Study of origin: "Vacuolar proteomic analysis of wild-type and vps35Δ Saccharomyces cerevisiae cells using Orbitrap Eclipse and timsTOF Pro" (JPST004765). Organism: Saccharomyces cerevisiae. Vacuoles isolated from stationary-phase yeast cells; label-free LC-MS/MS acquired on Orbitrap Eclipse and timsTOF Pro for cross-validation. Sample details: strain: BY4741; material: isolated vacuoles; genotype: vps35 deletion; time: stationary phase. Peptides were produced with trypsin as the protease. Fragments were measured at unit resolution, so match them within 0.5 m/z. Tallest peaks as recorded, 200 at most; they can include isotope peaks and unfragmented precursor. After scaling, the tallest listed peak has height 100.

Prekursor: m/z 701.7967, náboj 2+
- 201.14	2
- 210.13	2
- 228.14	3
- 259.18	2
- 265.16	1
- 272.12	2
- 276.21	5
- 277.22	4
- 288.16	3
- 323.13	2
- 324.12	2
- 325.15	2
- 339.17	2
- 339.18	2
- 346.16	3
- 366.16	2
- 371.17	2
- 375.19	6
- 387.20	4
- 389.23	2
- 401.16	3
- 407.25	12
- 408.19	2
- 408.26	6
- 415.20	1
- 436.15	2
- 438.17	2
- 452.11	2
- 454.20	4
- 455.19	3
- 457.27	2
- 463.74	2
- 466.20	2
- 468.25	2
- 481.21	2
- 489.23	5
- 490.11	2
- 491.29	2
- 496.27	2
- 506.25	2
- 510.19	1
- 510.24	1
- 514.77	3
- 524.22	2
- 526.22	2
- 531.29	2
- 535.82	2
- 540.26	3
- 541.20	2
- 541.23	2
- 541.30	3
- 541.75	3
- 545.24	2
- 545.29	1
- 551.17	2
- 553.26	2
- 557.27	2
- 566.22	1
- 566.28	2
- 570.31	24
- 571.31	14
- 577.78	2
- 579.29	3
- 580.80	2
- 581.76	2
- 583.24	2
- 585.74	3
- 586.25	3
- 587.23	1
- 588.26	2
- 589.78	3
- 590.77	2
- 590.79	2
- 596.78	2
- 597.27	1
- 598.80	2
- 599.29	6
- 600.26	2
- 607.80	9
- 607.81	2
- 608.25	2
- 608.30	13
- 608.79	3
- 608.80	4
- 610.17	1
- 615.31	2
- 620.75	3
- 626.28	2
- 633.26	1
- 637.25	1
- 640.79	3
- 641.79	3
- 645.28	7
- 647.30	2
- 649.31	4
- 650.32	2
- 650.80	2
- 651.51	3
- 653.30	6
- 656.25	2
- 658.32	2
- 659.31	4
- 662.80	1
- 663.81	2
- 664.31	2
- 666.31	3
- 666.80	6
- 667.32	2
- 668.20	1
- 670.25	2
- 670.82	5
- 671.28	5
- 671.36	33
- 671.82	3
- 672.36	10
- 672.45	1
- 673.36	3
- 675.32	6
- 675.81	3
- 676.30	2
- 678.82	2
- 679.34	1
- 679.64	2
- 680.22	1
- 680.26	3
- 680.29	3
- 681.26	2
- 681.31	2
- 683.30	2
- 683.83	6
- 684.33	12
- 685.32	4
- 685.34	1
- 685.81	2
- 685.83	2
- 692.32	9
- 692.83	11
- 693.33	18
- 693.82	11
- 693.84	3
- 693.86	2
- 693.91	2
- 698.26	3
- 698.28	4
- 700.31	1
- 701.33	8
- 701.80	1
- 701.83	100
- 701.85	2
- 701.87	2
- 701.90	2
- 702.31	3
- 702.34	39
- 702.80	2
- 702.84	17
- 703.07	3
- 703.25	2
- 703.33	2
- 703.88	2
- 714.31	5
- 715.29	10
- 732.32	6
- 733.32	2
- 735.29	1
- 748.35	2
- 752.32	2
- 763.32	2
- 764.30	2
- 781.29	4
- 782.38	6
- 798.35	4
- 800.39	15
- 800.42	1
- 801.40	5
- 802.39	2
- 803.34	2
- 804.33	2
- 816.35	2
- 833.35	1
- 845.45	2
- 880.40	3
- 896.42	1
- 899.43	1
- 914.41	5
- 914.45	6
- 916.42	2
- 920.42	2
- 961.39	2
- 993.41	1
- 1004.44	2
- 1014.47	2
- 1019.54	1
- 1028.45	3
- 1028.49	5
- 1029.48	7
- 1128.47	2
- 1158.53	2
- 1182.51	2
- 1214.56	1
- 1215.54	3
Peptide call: STGENNETYMTR [0.99]
PTMs: none; Calculated monoisotopic mass: 1401.5831 Da; Explained intensity: 24%; Backbone bonds with an ion: 9 of 11; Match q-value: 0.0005; Protein match: Cell division control protein 11 (CDC11, P32458); Residues: 351-362; Observed mass: 1401.579 Da; Stretches of unproven order: S1-T2, T11-R12
What each peak is:
* 671.36 = y5
* 570.31 = y4
* 800.39 = y6
* 407.25 = y3
* 692.83 = prec-H2O++
* 715.29 = b7-NH3
* 607.80 = y10++
* 375.19 = b4
* 653.30 = y5-H2O
* 782.38 = y6-H2O
* 732.32 = b7
* 914.45 = y7
* 714.31 = b7-H2O
* 1028.49 = y8
* 276.21 = y2
* 489.23 = b5
* 514.77 = y8++
* 586.25 = b6-NH3
* 579.29 = y9++
* 228.14 = b3-H2O
* 408.19 = y3 isotope
* 733.32 = b7 isotope
* 259.18 = y2-NH3
* 389.23 = y3-H2O
* 816.35 = b8-NH3
* 490.11 = b5 isotope
* 553.26 = y4-NH3
* 1214.56 = y10
* 896.42 = y7-H2O
* 833.35 = b8
* 587.23 = b6-NH3 isotope